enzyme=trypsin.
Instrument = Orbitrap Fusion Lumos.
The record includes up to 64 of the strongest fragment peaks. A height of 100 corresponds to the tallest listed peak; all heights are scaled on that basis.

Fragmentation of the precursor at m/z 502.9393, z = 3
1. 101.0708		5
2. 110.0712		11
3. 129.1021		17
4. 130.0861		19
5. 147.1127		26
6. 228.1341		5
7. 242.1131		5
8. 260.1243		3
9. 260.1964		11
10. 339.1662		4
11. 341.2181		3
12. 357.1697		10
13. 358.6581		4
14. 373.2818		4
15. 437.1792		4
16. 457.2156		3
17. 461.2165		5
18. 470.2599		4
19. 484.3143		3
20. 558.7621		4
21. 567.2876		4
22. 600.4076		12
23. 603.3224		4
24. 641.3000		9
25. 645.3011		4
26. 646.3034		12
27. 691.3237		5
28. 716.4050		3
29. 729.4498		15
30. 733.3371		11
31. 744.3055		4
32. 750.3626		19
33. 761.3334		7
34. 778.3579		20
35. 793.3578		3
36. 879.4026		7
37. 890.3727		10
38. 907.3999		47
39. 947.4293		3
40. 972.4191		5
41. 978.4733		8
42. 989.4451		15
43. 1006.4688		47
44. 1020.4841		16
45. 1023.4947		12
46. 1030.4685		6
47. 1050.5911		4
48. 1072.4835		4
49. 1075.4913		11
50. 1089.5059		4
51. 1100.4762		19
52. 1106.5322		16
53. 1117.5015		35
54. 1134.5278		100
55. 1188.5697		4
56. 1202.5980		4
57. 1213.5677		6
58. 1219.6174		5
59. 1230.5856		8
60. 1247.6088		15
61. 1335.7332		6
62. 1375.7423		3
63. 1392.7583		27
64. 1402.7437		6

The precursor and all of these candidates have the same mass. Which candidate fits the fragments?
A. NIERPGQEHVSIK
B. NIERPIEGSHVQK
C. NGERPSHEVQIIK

NGERPSHEVQIIK, labeled C. Ion types: b and y; matched: 5 for A, 4 for B and 15 for C.

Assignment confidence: confident
Assignments: 147.1127 y1 +K, 260.1964 y2 +I, 373.2818 y3 +I, 600.4076 y5 +VQ, 729.4498 y6 +E, 1050.5911 y9 +PSH, 1335.7332 y11 +ER, 1392.7583 y12 +G, 457.2156 b4, 641.3000 b6 +PS, 778.3579 b7 +H, 907.3999 b8 +E, 1006.4688 b9 +V, 1134.5278 b10 +Q, 1247.6088 b11 +I, 129.1021 y1-18, 130.0861 y1-17, 484.3143 y4-17, 1375.7423 y12-17, 761.3334 b7-17, 890.3727 b8-17, 989.4451 b9-17, 1117.5015 b10-17, 558.7621 b10-18(2+), 1230.5856 b11-17, 750.3626 a7, 879.4026 a8, 978.4733 a9, 1106.5322 a10, 1219.6174 a11, 228.1341 int(VQ), 341.2181 int(VQI), 470.2599 int(EVQI), 101.0708 imm Q, 110.0712 imm H